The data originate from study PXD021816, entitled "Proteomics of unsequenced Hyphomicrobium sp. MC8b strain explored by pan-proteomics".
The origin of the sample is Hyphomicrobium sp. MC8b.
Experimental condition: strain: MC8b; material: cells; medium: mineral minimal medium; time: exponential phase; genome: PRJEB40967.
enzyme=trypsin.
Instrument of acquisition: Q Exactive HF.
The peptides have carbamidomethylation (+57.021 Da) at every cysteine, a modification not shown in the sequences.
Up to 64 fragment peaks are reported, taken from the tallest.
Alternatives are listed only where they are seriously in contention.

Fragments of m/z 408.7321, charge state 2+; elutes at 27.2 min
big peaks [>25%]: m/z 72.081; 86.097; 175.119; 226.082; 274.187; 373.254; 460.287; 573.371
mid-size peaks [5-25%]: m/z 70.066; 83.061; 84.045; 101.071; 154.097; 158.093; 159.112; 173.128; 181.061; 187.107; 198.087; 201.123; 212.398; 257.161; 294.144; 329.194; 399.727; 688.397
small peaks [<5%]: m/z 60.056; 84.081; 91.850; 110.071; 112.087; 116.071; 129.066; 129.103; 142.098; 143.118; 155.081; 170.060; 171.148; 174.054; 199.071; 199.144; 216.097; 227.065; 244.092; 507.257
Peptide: QDLSVVR
Chance of being right: 0.99
Modifications: none | Calculated mass: 815.4501 Da | Matched intensity: 79% | Bonds covered: 6 of 6 | From protein: Large ribosomal subunit protein bL21 (rplU, A0A1I7MTP4) | Protein positions: 91-97 | Neutral mass: 815.450 Da
Peak identities: 72.081 -> imm(V), 84.045 -> imm(Q-NH3), 86.097 -> imm(L/I), 101.071 -> a1, 112.087 -> imm(R-NH3), 158.093 -> y1-NH3, 159.112 -> internal SV-CO, 171.148 -> internal VV-CO, 173.128 -> internal LS-CO, 175.119 -> y1, 187.107 -> internal SV, 199.144 -> internal VV, 201.123 -> internal LS, 216.097 -> a2, 226.082 -> b2-H2O, 227.065 -> b2-NH3, 244.092 -> b2, 257.161 -> y2-NH3, 274.187 -> y2, 373.254 -> y3, 399.727 -> parent-H2O^2, 460.287 -> y4, 573.371 -> y5, 688.397 -> y6